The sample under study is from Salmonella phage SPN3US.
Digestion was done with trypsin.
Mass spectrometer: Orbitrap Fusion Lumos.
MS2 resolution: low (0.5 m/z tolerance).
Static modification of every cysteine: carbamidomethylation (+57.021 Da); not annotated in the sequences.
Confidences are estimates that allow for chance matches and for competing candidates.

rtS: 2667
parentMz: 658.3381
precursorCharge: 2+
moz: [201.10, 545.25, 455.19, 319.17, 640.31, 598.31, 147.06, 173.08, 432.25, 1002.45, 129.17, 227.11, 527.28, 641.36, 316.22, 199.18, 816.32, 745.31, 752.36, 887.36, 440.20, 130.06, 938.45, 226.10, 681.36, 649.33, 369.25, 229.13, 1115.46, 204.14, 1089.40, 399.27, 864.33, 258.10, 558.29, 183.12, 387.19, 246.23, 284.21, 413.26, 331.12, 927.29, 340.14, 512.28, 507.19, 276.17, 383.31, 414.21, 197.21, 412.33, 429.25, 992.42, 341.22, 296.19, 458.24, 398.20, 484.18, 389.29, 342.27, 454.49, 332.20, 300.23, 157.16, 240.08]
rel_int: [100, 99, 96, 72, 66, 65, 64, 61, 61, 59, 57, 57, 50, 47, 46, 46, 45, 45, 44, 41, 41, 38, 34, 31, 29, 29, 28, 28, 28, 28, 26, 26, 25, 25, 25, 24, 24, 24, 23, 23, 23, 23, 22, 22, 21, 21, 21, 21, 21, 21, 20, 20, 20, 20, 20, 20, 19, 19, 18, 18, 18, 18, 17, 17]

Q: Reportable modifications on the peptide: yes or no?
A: Yes. Modification(s): oxidation on M7.

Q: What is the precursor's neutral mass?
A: 1314.662 Da = 2 × (m/z − 1.00728).

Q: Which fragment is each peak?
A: y1 (147.06); y2 (246.23); y3 (383.31); y4 (440.20); y5 (527.28); y6 (598.31); y7 (745.31); y8 (816.32); y9 (887.36); y10 (1002.45); y11 (1115.46); y11 2+ (558.29); b2 (201.10); b4 (429.25); y2-NH3 (229.13); b2-H2O (183.12); b3-H2O (296.19); a2 (173.08); prec-H2O 2+ (649.33)

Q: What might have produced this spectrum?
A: ISLDAAM[Oxidation]ASGHVK
How sure: very high, 99%

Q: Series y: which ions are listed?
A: y1, y2, y3, y4, y5, y6, y7, y8, y9, y10 and y11.

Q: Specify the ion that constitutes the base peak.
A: It is b2 at m/z 201.10: the first 2 residues (IS), charge 1+.

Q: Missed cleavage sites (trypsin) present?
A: No site was missed.